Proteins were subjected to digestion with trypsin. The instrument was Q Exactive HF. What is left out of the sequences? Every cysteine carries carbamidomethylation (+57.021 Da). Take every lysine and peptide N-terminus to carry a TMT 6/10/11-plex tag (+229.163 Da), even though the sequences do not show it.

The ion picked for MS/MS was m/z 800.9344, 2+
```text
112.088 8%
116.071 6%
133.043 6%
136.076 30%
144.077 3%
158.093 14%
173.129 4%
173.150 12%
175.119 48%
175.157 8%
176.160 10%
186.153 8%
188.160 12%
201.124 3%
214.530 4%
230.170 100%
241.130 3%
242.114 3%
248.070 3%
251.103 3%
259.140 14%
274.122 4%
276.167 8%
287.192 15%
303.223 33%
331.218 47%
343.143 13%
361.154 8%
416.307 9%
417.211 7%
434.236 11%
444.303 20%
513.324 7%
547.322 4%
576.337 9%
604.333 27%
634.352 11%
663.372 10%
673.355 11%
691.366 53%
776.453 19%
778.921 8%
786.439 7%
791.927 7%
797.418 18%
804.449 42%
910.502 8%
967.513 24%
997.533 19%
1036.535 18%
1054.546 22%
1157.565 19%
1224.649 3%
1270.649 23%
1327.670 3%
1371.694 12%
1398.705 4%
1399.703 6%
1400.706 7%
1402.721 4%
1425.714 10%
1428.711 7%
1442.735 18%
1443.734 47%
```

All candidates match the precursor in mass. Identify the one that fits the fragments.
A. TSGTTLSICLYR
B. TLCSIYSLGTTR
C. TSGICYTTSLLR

Pick B, TLCSIYSLGTTR. b and y ions that find a matching peak: 3 for A, 18 for B and 3 for C.

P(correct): 99%
Annotation:
| m/z | ion |
|---|---|
| 175.119 | y1 |
| 276.167 | y2 |
| 434.236 | y4 |
| 547.322 | y5 |
| 634.352 | y6 |
| 797.418 | y7 |
| 910.502 | y8 |
| 997.533 | y9 |
| 1157.565 | y10 |
| 1270.649 | y11 |
| 331.218 | b1 |
| 444.303 | b2 |
| 604.333 | b3 |
| 691.366 | b4 |
| 804.449 | b5 |
| 967.513 | b6 |
| 1054.546 | b7 |
| 1224.649 | b9 |
| 158.093 | y1-NH3 |
| 259.140 | y2-NH3 |
| 417.211 | y4-NH3 |
| 673.355 | b4-H2O |
| 786.439 | b5-H2O |
| 1036.535 | b7-H2O |
| 303.223 | a1 |
| 416.307 | a2 |
| 576.337 | a3 |
| 663.372 | a4 |
| 776.453 | a5 |
| 791.927 | p-H2O 2+ |
| 173.129 | int. SI-CO |
| 201.124 | int. SI |
| 248.070 | int. CS |
| 251.103 | int. YS |
| 274.122 | int. LC |
| 343.143 | int. LCS-H2O |
| 361.154 | int. LCS |
| 112.088 | immonium R-NH3 |
| 133.043 | immonium C(cam) |
| 136.076 | immonium Y |
| 230.170 | whole tag |